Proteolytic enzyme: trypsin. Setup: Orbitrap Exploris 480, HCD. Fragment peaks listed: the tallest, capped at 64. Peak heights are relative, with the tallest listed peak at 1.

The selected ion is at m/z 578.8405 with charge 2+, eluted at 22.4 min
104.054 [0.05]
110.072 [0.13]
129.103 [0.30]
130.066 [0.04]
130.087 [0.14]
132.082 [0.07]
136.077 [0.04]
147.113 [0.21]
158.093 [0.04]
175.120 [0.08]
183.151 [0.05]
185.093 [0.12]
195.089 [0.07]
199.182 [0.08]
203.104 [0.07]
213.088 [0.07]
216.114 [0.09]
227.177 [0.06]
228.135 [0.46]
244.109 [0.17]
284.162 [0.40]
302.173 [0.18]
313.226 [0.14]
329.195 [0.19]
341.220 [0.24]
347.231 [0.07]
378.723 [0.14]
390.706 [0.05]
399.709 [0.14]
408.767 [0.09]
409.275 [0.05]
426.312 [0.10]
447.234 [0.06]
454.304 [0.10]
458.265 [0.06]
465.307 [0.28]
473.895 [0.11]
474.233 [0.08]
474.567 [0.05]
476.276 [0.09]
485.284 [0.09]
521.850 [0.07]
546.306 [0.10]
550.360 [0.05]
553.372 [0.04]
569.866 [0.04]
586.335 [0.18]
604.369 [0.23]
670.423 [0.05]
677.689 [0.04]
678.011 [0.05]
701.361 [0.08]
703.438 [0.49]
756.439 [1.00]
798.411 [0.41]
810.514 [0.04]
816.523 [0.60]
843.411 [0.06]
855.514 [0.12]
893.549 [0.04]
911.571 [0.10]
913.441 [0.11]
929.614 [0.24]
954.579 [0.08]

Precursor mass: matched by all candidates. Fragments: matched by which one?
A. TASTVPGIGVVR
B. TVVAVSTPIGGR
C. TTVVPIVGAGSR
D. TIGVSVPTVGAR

C = TTVVPIVGAGSR. Matched ions (b and y): 1 for A, 1 for B, 9 for C and 2 for D.

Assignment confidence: 99%
Annotated peaks:
ion	m/z
y8	756.439
int VGA	228.135
b3-H2O	284.162
int IVGA	341.220
b3	302.173
y8²⁺	378.723
b2-H2O	185.093
y9	855.514
y6	546.306
y10	954.579
y1	175.120
b2	203.104
y5	447.234
y1-NH3	158.093